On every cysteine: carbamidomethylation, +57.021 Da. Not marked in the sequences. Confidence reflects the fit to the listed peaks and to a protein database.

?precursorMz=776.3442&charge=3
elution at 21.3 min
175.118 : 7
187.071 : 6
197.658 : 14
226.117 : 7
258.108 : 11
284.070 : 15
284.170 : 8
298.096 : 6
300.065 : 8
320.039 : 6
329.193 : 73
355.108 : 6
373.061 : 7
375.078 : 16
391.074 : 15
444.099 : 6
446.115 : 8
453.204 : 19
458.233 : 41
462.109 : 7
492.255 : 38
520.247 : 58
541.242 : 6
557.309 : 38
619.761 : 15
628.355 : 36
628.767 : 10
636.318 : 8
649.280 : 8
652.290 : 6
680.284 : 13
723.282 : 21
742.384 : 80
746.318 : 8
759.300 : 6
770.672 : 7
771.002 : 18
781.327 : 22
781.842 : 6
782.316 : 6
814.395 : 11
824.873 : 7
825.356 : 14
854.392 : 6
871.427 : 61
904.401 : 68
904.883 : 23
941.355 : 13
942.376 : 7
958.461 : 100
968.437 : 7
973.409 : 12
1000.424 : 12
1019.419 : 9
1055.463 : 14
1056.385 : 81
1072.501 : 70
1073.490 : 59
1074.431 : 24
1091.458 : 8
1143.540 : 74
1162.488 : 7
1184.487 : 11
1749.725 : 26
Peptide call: [-17.0265]-QSALHCTCDKANSENAVEGPR
Match probability: 99%
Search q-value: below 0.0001 | Protein: DUF7871 domain-containing protein (SMACR_00721, A0A8S9A3T3) | Order taken from the database: Q1-H5, N15-A16, G19-P20
Annotated peaks: 175.118 is y1; 187.071 is int. EG; 298.096 is int. HC; 329.193 is y3; 458.233 is y4; 492.255 is a5; 520.247 is b5; 557.309 is y5; 619.761 is b11-NH3^2; 636.318 is y12^2; 652.290 is a6; 680.284 is b6; 742.384 is y7; 770.672 is parent-NH3^3; 771.002 is parent-NH3^3 13C; 781.327 is b7; 854.392 is y8-NH3; 871.427 is y8; 904.401 is y16^2; 941.355 is b8; 958.461 is y9; 1019.419 is b19-H2O^2; 1055.463 is y10-NH3; 1056.385 is b9; 1072.501 is y10; 1143.540 is y11; 1184.487 is b10

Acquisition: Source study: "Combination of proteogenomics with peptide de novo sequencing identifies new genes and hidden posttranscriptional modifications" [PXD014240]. Material from Sordaria macrospora was analysed. Sample conditions: strain: R19027 (wild type); genotype: wild type; genome: PRJNA391581; material: mycelium; time: 7 days; medium: BMM liquid medium; method: trypsin digestion, pH 8. enzyme=trypsin.